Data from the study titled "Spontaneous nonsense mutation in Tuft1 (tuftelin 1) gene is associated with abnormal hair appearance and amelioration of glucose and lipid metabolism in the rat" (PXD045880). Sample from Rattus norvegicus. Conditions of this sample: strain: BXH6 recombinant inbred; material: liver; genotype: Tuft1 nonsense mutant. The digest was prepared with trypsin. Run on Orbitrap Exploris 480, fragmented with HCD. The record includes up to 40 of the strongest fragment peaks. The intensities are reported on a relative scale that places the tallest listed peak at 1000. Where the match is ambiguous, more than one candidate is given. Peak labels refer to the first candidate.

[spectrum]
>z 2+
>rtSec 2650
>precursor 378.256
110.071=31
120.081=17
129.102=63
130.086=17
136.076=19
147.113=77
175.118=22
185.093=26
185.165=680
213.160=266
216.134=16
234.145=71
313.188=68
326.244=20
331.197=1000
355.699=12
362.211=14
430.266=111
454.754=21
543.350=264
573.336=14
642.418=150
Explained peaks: y3 331.197, a2 185.165, b2 213.160, y5 543.350, y6 642.418, y4 430.266, y1 147.113, y2 234.145, y3-18 313.188, y1-18 129.102, internal PS 185.093, b3 326.244, y1-17 130.086, y2-18 216.134
Possible sequences:
- IVLVPSK: 99%
Formula: C36H66N8O9; Theoretical neutral mass: 754.4953 Da; Matched intensity: 95%; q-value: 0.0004; Neutral mass: 754.497 Da; Stretches of unproven order: none